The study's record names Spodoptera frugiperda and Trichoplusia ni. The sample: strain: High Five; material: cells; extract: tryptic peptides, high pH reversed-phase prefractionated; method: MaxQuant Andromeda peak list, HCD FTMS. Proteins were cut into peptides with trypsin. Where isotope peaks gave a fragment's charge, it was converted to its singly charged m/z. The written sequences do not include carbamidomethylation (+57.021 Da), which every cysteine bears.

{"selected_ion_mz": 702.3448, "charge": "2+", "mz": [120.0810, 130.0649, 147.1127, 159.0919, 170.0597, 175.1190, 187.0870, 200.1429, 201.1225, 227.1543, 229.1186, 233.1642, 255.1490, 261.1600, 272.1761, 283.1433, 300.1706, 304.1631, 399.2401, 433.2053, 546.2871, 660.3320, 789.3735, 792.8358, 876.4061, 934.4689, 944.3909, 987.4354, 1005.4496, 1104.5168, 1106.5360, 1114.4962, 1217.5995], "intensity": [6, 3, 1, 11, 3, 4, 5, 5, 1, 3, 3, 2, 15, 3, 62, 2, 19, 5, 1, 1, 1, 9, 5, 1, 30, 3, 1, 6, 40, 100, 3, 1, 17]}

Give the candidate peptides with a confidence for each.
WIVESENLEER
Match probability: 99%
Close rivals: nothing close

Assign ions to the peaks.
159.0919  imm. W
175.1190  y1
201.1225  internal VE-CO
229.1186  internal VE
272.1761  a2
300.1706  b2
304.1631  y2
399.2401  b3
433.2053  y3
546.2871  y4
660.3320  y5
789.3735  y6
876.4061  y7
987.4354  y8-H2O
1005.4496  y8
1104.5168  y9
1217.5995  y10